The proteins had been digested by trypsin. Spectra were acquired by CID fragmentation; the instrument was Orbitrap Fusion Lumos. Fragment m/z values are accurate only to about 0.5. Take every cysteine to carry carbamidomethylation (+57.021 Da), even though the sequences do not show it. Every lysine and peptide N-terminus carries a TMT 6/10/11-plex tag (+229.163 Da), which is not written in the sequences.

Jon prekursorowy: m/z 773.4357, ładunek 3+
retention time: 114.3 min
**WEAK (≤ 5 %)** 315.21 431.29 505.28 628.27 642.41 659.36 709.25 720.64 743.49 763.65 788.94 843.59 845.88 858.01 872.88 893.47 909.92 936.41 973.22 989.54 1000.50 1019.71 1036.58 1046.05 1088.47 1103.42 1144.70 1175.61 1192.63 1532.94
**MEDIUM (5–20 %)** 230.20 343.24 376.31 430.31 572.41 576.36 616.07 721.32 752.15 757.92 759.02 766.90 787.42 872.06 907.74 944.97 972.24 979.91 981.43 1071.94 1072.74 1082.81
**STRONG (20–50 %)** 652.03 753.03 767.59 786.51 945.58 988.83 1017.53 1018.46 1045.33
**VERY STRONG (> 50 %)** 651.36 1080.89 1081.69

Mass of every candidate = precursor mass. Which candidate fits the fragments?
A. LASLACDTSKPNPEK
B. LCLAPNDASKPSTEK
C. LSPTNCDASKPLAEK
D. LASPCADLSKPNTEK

LSPTNCDASKPLAEK (C). Matched ions (b and y): 9 for A, 8 for B, 23 for C and 11 for D.

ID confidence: 99%
Peak identities:
- 343.24: b1
- 376.31: y1
- 430.31: b2
- 431.29: b2 isotope
- 505.28: y2
- 572.41: y6++
- 576.36: y3
- 616.07: y7++
- 628.27: b4
- 642.41: y8-H2O++
- 651.36: y8++
- 757.92: b10-H2O++
- 766.90: b10++
- 786.51: y5
- 787.42: y5 isotope
- 788.94: y10++
- 845.88: y11++
- 872.06: b12++
- 907.74: b13++
- 944.97: y13++
- 972.24: b14++
- 988.83: y14++
- 1000.50: b7-NH3
- 1017.53: b7
- 1018.46: b7 isotope
- 1088.47: b8
- 1175.61: b9
- 1532.94: b10